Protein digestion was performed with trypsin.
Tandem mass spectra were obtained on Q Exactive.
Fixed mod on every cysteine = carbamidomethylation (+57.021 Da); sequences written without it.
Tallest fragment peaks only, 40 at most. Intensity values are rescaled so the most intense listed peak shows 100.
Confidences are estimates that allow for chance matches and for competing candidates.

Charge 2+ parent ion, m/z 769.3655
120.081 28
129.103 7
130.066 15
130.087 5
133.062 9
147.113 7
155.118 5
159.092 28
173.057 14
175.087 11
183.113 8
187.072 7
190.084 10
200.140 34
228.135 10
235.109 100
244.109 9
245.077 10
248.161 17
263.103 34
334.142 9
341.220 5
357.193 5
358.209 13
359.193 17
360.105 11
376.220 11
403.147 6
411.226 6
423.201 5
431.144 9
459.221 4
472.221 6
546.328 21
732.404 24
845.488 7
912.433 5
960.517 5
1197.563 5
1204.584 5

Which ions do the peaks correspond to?
ion	m/z
imm(F)	120.081
y1-H2O	129.103
y1-NH3	130.087
y1	147.113
imm(W)	159.092
int(AD)	187.072
a2	235.109
int(WG)	244.109
int(DE)	245.077
y2	248.161
b2	263.103
b3	334.142
int(IWG)	357.193
y3-H2O	358.209
y3-NH3	359.193
int(DED)	360.105
y3	376.220
int(ADED)	431.144
int(DIWG)	472.221
y5	546.328
y6	732.404
y7	845.488
y8	960.517
y10	1204.584

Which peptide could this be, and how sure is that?
1. DFADEDIWGIQTK, confident, 99%
Apparently also in the isolation window: NLLDGLTGEDVYTK (2+), giving b2 228.135, b3 341.220, y3 411.226, y8 912.433, y11 1197.563